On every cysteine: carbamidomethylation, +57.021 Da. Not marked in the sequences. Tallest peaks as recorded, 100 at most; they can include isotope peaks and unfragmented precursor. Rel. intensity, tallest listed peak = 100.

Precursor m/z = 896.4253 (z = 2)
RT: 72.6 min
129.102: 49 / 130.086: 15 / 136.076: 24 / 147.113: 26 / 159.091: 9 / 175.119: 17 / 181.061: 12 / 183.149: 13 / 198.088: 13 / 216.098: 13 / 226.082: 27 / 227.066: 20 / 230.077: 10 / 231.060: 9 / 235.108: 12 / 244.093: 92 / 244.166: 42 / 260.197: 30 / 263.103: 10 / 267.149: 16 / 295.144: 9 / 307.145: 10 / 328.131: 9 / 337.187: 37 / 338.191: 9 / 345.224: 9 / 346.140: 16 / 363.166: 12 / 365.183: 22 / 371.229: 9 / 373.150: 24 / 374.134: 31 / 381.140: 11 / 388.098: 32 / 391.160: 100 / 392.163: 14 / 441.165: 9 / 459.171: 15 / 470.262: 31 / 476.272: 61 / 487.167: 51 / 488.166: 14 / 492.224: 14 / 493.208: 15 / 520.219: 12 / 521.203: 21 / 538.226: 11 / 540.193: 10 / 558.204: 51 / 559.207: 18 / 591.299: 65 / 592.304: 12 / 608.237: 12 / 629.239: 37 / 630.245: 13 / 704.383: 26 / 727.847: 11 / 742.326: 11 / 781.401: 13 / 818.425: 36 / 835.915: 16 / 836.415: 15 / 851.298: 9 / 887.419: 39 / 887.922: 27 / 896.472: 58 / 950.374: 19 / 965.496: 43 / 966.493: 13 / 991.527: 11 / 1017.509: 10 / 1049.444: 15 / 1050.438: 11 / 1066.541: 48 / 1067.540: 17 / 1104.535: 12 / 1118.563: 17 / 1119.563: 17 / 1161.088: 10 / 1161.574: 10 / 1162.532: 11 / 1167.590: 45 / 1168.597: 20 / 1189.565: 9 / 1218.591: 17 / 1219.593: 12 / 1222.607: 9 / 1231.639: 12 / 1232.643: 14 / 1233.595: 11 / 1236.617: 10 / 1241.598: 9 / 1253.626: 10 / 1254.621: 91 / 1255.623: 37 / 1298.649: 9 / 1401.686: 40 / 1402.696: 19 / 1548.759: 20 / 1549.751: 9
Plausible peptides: {"QDFFSTTFNLN(+0.98)SEIK": "very high, 99%"}
Modified residues: deamidation on N11 | Theoretical neutral mass: 1790.8363 Da | Precursor mass error: -0.1 ppm | Backbone bonds with an ion: 12 of 14 | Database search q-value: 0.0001 | Source protein: Apolipophorin (PSYICH_LOCUS3168, A0A9P0CET2) | Location: 194-208 | Residues the ladder does not order: Q1-D2, S12-E13
Matched peaks: 391.160 (b3), 244.093 (b2), 1254.621 (y11), 591.299 (y5), 476.272 (y4), 129.102 (y1-H2O), 1066.541 (y9), 1167.590 (y10), 965.496 (y8), 1401.686 (y12), 887.419 (prec-H2O^2), 1255.623 (y11 13C), 818.425 (y7), 374.134 (b3-NH3), 260.197 (y2), 226.082 (b2-H2O), 887.922 (prec-H2O^2 13C), 704.383 (y6), 147.113 (y1), 373.150 (b3-H2O), 521.203 (b4-NH3), 227.066 (b2-NH3), 1168.597 (y10 13C), 1548.759 (y13), 1402.696 (y12 13C), 1067.540 (y9 13C), 267.149 (internal FF-CO), 130.086 (y1-NH3), 392.163 (b3 13C), 966.493 (y8 13C), 216.098 (a2), 235.108 (internal FS), 592.304 (y5 13C), 363.166 (a3), 608.237 (b5-NH3), 520.219 (b4-H2O), 538.226 (b4), 1236.617 (y11-H2O), 263.103 (internal DF), 295.144 (internal FF), 1549.751 (y13 13C), 371.229 (y3-H2O)

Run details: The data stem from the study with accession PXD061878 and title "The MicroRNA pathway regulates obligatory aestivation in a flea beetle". The biological material was derived from Psylliodes chrysocephalus. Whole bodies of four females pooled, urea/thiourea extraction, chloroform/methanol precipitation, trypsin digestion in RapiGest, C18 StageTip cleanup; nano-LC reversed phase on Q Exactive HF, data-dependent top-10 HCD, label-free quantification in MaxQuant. Protease for the digest: trypsin. The peptide ions were fragmented by HCD.